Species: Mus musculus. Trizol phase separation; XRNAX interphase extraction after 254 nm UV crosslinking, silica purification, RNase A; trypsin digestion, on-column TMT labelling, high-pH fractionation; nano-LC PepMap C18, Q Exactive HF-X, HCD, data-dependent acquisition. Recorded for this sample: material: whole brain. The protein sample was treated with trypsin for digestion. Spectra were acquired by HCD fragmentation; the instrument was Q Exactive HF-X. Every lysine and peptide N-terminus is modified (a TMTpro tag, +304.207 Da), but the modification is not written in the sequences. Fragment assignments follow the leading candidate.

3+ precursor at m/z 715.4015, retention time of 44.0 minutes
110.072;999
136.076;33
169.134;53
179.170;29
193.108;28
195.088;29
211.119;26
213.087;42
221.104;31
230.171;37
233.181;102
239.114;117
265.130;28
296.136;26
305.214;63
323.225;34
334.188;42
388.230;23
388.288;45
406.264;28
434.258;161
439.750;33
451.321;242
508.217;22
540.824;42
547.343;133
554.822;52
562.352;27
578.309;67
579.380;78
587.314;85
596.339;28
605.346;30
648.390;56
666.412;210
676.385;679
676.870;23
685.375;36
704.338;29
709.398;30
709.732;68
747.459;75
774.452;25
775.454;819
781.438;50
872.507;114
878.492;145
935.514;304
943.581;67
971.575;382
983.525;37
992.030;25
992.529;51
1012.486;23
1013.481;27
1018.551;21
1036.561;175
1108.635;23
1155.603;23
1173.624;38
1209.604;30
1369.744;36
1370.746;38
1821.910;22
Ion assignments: {"H immonium": 110.07, "b4": 775.45, "b3": 676.39, "b6": 971.58, "y6": 935.51, "y1": 451.32, "y3": 666.41, "y7": 1036.56, "b1": 434.26, "y5": 878.49, "b2": 547.34, "HT internal": 239.11, "b5": 872.51, "y8(2+)": 587.31, "y2": 579.38, "a4": 747.46, "prec-17(3+)": 709.73, "y8-18(2+)": 578.31, "a6": 943.58, "whole tag": 305.21, "a3": 648.39, "b7(2+)": 554.82, "y4": 781.44, "PVH internal": 334.19, "PN[+0.9840] internal": 213.09, "y8": 1173.62, "y10 M+1": 1370.75, "y10": 1369.74, "y10(2+)": 685.38, "y5(2+)": 439.75, "HT-18 internal": 221.10, "prec-18(3+)": 709.40, "b8(2+)": 605.35, "a1": 406.26, "b8-18(2+)": 596.34, "y2-17": 562.35, "HTG internal": 296.14, "HT-28 internal": 211.12, "b7": 1108.64, "y8-18": 1155.60, "y7-18": 1018.55}
Top candidate: ELEVPVHTGPN[+0.9840]SQK, 0.99
Theoretical neutral mass: 2143.1770 Da
Explained intensity: 88%
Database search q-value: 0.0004
Observed mass: 2143.183 Da
Order not shown by the fragments: none